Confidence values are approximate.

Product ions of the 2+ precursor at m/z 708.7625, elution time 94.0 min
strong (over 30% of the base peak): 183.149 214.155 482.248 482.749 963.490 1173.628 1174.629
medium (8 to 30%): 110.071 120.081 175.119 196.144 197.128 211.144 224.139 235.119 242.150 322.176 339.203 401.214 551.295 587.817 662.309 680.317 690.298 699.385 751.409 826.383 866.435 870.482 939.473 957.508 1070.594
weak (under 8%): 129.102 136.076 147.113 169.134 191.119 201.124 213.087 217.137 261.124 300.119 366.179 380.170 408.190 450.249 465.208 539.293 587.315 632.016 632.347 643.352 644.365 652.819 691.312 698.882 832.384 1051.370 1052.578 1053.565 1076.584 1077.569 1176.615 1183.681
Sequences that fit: {"AFM(ox)DC(mmts)C(mmts)NYITK": "toss-up, 60%", "none of these": "toss-up, 40%"}
Measured neutral mass: 1415.510 Da
Peak annotations: immonium F (120.081); immonium Y (136.076); a2 (191.119); y1-H2O (129.102); y8 (1051.370); y1 (147.113)

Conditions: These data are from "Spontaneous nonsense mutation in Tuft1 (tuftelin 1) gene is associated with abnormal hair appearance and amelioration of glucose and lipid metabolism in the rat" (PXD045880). Species of origin: Rattus norvegicus. Recorded for this sample: strain: BXH6 recombinant inbred; material: liver; genotype: wild type. For digestion, trypsin was used. The mass spectrometer used was Orbitrap Exploris 480, with HCD as the fragmentation method.